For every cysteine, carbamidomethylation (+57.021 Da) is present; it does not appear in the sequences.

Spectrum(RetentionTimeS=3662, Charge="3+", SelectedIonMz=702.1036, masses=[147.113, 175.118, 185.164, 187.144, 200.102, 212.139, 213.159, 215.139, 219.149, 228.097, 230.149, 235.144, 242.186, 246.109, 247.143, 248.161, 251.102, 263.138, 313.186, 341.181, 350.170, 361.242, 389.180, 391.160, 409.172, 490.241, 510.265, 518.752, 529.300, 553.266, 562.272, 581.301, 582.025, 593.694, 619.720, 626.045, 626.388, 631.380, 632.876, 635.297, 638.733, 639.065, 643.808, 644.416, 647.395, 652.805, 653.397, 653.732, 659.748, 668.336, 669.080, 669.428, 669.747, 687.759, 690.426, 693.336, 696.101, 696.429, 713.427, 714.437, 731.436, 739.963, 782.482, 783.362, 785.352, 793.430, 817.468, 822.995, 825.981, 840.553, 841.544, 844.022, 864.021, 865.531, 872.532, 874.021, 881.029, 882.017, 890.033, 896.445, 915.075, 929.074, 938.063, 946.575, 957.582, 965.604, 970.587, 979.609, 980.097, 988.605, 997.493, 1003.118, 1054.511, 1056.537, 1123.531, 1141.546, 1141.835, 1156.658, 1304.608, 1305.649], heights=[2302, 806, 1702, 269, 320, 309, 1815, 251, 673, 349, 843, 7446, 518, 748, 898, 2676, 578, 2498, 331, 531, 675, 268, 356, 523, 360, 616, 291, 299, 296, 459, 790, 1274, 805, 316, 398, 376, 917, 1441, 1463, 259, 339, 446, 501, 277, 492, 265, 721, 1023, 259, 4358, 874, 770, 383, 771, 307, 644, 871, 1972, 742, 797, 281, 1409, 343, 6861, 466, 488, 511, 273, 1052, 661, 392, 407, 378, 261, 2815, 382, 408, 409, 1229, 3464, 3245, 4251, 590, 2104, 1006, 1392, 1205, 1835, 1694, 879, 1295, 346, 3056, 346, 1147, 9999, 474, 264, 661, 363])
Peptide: VLLKGDRPATGRPVLLGITK (0.99)
Mods: none | Formula: C95H170N28O25 | Error: -0.1 ppm | Intensity explained: 32% | Bond coverage: 11 of 19 | Source protein: DNA-directed RNA polymerase subunit beta' (rpoC, A0ABM5M3F4) | Protein positions: 1106-1125 | Stretches of unproven order: G5-D6, P8-R12, P13-L16
What each peak is:
147.113 → y1
248.161 → y2
361.242 → y3
840.553 → y8
739.963 → y14²⁺
825.981 → y16²⁺
890.033 → y17²⁺
593.694 → y17³⁺
946.575 → y18²⁺
1003.118 → y19²⁺
669.080 → y19³⁺
213.159 → b2
626.388 → b6
782.482 → b7
632.876 → b12²⁺
844.022 → b16²⁺
872.532 → b17²⁺
929.074 → b18²⁺
979.609 → b19²⁺
230.149 → y2-H2O
653.397 → y13-NH3²⁺
817.468 → y16-NH3²⁺
881.029 → y17-H2O²⁺
938.063 → y18-NH3²⁺
864.021 → b17-NH3²⁺
970.587 → b19-H2O²⁺
185.164 → a2
696.101 → precursor-H2O³⁺
696.429 → precursor-NH3³⁺
Another precursor seems to contribute: VYSGTLDSGSYVR/2 at m/z 702.34, with y1 175.118, b2 263.138, b3 350.170, y5 581.301, y6 668.336, y7 783.362, y8 896.445, y9 997.493, y10 1054.511, y11 1141.546, y12 1304.608

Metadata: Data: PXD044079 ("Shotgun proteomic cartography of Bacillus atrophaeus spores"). The biological material was derived from Bacillus atrophaeus ATCC 9372. The sample: strain: ATCC 9372; material: spores; extract: SDS-PAGE single band, trypsin digest. Protease used: trypsin. Analysis was carried out on Q Exactive HF.